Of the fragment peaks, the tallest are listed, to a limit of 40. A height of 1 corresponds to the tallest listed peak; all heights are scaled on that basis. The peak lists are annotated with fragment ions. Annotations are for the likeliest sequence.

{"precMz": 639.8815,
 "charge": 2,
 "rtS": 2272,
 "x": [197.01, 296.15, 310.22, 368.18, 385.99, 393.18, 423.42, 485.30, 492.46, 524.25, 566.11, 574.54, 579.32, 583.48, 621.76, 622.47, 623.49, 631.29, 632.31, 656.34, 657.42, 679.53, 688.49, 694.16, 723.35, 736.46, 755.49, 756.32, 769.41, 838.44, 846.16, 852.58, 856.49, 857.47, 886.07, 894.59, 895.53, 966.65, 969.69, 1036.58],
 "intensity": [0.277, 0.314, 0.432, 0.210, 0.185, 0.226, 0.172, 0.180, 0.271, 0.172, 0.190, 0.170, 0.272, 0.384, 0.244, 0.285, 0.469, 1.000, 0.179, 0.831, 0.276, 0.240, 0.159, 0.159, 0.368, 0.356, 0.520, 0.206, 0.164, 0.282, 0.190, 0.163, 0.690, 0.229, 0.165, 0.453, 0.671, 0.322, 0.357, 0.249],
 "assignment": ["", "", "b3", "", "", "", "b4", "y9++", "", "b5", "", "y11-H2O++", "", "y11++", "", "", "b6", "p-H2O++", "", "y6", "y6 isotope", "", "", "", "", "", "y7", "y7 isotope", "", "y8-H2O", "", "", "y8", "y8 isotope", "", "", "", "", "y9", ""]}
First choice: LPVLTVGSHLSR (90%)
Chemical formula: C57H99N17O16 | Cleavages seen: 5 of 11 | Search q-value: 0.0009 | From protein: NADH dehydrogenase subunit G (H641_05913, U1GDW7) | Taxon: Cutibacterium granulosum | Neutral mass: 1277.748 Da | Order taken from the database: P2-V3, G7-R12

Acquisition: Sample from Cutibacterium granulosum DSM 20700. Proteins were subjected to digestion with trypsin. Acquired on Orbitrap Fusion Lumos with CID. Fragment masses are of low resolution, good to about 0.5 m/z.